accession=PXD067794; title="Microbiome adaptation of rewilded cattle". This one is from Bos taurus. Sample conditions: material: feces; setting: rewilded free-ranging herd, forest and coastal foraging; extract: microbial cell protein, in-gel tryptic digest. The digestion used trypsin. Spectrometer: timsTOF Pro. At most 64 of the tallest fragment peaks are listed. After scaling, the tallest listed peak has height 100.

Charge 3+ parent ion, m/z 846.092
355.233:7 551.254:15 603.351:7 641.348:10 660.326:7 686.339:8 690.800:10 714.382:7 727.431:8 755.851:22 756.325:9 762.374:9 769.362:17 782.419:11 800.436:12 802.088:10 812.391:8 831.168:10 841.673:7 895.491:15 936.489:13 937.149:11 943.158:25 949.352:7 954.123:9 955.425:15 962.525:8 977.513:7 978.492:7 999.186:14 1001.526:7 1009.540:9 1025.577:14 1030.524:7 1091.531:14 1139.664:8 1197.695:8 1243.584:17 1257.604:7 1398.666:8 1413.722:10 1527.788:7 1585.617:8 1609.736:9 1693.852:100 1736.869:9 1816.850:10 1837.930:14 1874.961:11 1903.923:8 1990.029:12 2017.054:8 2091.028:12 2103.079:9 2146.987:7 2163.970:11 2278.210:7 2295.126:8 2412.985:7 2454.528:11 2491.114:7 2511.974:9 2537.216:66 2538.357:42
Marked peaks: 355.233 -> b4 | 551.254 -> y5 | 690.800 -> y13-NH3++ | 755.851 -> y14++ | 769.362 -> y7 | 812.391 -> y15++ | 895.491 -> b10-H2O | 955.425 -> y9 | 1091.531 -> y21++ | 1139.664 -> b12 | 1736.869 -> y16 | 2295.126 -> y22
Candidate: GAILGTEASIILGQEQDAFAGGFDR
P(correct): 90%
Formula: C111H174N30O38
Calculated monoisotopic mass: 2535.2605 Da
Measured neutral mass: 2535.254 Da